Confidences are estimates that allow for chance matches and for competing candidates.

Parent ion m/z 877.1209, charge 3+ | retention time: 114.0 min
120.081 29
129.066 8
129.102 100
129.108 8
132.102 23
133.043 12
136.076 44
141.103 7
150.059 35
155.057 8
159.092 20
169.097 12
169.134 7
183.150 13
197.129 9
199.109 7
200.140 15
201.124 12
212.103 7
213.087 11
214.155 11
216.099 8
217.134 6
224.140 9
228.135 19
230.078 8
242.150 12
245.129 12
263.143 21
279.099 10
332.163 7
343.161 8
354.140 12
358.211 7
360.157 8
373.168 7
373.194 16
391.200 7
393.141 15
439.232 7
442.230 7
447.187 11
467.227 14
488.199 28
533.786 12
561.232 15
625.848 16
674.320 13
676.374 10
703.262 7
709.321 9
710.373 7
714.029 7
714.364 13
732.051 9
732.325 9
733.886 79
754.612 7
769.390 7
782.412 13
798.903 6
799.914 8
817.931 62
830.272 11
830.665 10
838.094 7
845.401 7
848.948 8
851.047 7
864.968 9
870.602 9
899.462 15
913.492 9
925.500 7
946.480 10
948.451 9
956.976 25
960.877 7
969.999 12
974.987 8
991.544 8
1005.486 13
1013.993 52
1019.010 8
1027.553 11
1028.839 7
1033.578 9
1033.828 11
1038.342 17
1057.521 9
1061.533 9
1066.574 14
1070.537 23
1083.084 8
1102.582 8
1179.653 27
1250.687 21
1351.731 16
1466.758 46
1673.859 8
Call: DTHLSTARALLATDPAYDNLVQLM (fairly confident, 90%)
Formula: C114H185N31O38S
Monoisotopic mass: 2628.3218 Da
Error: +7.3 ppm
From protein: Protein purity of essence (LOC113494523, A0A7E5VK81)
Position in protein: 3300-3323
Taxon: Trichoplusia ni
Order taken from the database: D1-H3, S5-L10
Labelled peaks: 136.076 (Y immonium), 141.103 (PA-CO internal), 150.059 (y1), 169.097 (PA internal), 200.140 (NL-CO internal), 201.124 (LS internal), 213.087 (DP internal), 214.155 (QL-CO internal), 228.135 (NL internal), 230.078 (DN internal), 242.150 (QL internal), 263.143 (y2), 279.099 (YD internal), 332.163 (PAY internal), 343.161 (DNL internal), 354.140 (b3), 373.194 (y3-H2O), 391.200 (y3), 393.141 (YDN internal), 439.232 (a4), 442.230 (DNLV internal), 447.187 (DPAY internal), 467.227 (b4), 533.786 (b10(2+)), 561.232 (PAYDN internal), 625.848 (b12(2+)), 674.320 (PAYDNL internal), 676.374 (b13(2+)), 733.886 (b14(2+)), 782.412 (b15(2+)), 817.931 (b16(2+)), 899.462 (b17(2+)), 948.451 (b18-NH3(2+)), 956.976 (b18(2+)), 1005.486 (b19-NH3(2+)), 1013.993 (b19(2+)), 1061.533 (b20-H2O(2+)), 1066.574 (b10), 1070.537 (b20(2+)), 1179.653 (b11), 1250.687 (b12), 1351.731 (b13), 1466.758 (b14)

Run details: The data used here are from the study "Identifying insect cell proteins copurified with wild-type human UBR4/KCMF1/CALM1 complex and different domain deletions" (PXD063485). Biological source: Trichoplusia ni. Sample conditions: strain: High Five cells; material: purified recombinant human UBR4/KCMF1/CALM1 complex with copurified insect proteins; extract: HisTrap affinity and size-exclusion purification. Proteins were proteolysed with Asp-N. Acquisition: HCD on Orbitrap Exploris 480.